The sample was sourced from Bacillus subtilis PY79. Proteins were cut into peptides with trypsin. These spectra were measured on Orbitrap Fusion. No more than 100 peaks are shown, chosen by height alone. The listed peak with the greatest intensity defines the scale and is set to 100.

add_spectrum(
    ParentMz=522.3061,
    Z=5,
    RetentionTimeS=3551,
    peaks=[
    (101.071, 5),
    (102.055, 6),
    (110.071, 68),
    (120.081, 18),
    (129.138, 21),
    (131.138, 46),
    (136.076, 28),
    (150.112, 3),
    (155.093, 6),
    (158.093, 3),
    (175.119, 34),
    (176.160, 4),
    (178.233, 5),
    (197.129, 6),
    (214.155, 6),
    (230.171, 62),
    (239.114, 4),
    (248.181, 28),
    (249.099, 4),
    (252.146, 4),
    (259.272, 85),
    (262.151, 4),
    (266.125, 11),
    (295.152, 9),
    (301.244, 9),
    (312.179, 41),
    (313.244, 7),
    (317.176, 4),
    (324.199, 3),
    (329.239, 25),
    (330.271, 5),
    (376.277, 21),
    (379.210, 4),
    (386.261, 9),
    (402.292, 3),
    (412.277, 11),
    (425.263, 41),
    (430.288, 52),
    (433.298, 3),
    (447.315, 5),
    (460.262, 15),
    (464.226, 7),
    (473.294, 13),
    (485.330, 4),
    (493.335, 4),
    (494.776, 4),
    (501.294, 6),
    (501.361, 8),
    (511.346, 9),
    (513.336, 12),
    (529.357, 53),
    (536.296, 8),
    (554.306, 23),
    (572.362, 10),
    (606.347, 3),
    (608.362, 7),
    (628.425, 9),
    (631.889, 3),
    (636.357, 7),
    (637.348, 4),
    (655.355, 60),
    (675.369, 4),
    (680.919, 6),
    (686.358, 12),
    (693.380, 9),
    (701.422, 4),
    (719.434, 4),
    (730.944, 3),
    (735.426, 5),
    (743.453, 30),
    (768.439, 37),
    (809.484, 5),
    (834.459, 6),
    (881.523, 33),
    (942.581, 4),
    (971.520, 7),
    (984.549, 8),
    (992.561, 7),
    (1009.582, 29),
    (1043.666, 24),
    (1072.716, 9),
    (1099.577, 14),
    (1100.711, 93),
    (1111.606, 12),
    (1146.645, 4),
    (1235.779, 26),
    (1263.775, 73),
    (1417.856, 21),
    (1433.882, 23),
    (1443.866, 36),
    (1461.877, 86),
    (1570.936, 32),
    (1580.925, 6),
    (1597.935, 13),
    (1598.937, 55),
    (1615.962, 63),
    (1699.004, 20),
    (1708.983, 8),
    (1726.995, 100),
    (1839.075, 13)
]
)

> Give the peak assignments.
- 101.071: Imm-Q
- 102.055: Imm-E
- 110.071: Imm-H
- 129.138: reporter
- 131.138: reporter
- 136.076: Imm-Y
- 158.093: y1-NH3
- 175.119: y1
- 230.171: intact tag
- 239.114: int TH
- 266.125: int HQ
- 295.152: y2-NH3
- 301.244: a1
- 312.179: y2
- 329.239: b1
- 379.210: int HQI
- 402.292: a2
- 412.277: b2-H2O
- 425.263: y3
- 430.288: b2
- 464.226: int PTHQ
- 473.294: int N[+0.9840]K[+229.1629]
- 501.361: a3
- 511.346: b3-H2O
- 529.357: b3
- 536.296: y4-H2O
- 554.306: y4
- 572.362: int VN[+0.9840]K[+229.1629]
- 628.425: b4
- 636.357: int N[+0.9840]K[+229.1629]Y
- 637.348: y5-H2O
- 655.355: y5
- 680.919: b8++
- 719.434: int K[+229.1629]YPT
- 735.426: int VN[+0.9840]K[+229.1629]Y
- 743.453: b5
- 768.439: y6
- 881.523: y7
- 992.561: y8-NH3
- 1009.582: y8
- 1072.716: a6
- 1100.711: b6
- 1146.645: y9
- 1235.779: a7
- 1263.775: b7
- 1433.882: a9
- 1443.866: b9-H2O
- 1461.877: b9
- 1570.936: a10
- 1580.925: b10-H2O
- 1598.937: b10
- 1699.004: a11
- 1708.983: b11-H2O
- 1726.995: b11

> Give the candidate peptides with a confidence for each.
[+229.1629]-VTVVN[+0.9840]K[+229.1629]YPTHQIITELHR - very high